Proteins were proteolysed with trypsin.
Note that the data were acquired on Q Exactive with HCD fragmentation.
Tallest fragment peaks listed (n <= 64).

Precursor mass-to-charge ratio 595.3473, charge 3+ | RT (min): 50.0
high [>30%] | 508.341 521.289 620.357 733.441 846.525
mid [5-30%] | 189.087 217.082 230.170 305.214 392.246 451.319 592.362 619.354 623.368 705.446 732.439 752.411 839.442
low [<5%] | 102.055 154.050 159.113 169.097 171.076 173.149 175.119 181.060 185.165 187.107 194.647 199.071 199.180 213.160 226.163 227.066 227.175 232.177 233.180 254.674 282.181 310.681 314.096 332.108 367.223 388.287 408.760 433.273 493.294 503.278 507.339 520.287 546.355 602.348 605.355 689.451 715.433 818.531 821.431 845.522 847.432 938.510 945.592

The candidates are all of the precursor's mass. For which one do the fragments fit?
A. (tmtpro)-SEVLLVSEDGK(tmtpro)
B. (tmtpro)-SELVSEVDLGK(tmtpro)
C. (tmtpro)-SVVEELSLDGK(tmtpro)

A ((tmtpro)-SEVLLVSEDGK(tmtpro)). Matching the b and y ions to the spectrum gives 14 for A, 7 for B and 6 for C.

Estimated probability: 99%
Peaks accounted for:
| m/z | ion |
|---|---|
| 102.055 | imm E |
| 159.113 | int(VS-CO) |
| 169.097 | int(VS-H2O) |
| 185.165 | int(VL-CO) |
| 187.107 | int(VS) |
| 189.087 | int(SE-CO) |
| 199.071 | int(SE-H2O) |
| 199.180 | int(LL-CO) |
| 213.160 | int(VL) |
| 217.082 | int(SE) |
| 226.163 | y1++ |
| 227.175 | int(LL) |
| 254.674 | y2++ |
| 305.214 | cleaved tag |
| 314.096 | int(SED-H2O) |
| 332.108 | int(SED) |
| 392.246 | b1 |
| 451.319 | y1 |
| 493.294 | a2 |
| 503.278 | b2-H2O |
| 508.341 | y2 |
| 521.289 | b2 |
| 592.362 | a3 |
| 602.348 | b3-H2O |
| 605.355 | y3-H2O |
| 620.357 | b3 |
| 623.368 | y3 |
| 705.446 | a4 |
| 715.433 | b4-H2O |
| 733.441 | b4 |
| 752.411 | y4 |
| 818.531 | a5 |
| 821.431 | y5-H2O |
| 839.442 | y5 |
| 846.525 | b5 |
| 938.510 | y6 |
| 945.592 | b6 |